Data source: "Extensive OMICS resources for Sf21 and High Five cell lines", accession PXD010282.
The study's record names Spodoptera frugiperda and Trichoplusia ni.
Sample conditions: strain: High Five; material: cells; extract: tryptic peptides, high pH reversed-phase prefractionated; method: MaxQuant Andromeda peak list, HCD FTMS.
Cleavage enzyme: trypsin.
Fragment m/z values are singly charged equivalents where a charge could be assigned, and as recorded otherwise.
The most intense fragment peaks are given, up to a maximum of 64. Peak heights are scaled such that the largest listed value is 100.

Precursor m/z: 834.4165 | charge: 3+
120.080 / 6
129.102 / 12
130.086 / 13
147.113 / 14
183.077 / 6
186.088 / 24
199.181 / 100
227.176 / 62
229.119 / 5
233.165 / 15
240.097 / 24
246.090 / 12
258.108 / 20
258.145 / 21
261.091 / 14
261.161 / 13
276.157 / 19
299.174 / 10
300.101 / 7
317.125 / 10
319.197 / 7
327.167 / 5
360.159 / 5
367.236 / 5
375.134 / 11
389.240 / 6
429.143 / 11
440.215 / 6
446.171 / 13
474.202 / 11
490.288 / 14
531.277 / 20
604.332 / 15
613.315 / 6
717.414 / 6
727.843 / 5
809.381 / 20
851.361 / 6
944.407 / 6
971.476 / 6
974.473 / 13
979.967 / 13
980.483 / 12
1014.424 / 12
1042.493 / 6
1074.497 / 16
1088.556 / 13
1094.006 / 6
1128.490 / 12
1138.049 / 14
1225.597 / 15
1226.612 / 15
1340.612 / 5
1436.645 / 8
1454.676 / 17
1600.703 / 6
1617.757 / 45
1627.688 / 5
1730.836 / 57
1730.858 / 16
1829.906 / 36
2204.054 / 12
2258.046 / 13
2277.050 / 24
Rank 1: LLANMEVLYNDHNEQLNTLEK (high, 99%)
Mods: none; Cleavages seen: 15 of 20
Peaks accounted for:
m/z 129.102: y1-H2O
m/z 130.086: y1-NH3
m/z 147.113: y1
m/z 186.088: internal-AN
m/z 199.181: a2
m/z 227.176: b2
m/z 229.119: internal-EV
m/z 240.097: internal-EQ-H2O
m/z 246.090: internal-NM
m/z 258.108: internal-EQ
m/z 258.145: y2-H2O
m/z 261.091: internal-ME
m/z 276.157: y2
m/z 299.174: internal-LAN
m/z 360.159: internal-MEV
m/z 375.134: internal-NME
m/z 389.240: y3
m/z 446.171: internal-ANME
m/z 474.202: internal-NMEV
m/z 490.288: y4
m/z 604.332: y5
m/z 613.315: y10^2
m/z 717.414: y6
m/z 727.843: y12^2
m/z 809.381: y13^2
m/z 971.476: y16-NH3^2
m/z 979.967: y16^2
m/z 1088.556: y9
m/z 1094.006: y18-NH3^2
m/z 1138.049: y19^2
m/z 1454.676: y12
m/z 1617.757: y13
m/z 1730.836: y14
m/z 1829.906: y15
m/z 2204.054: y18
m/z 2258.046: y19-NH3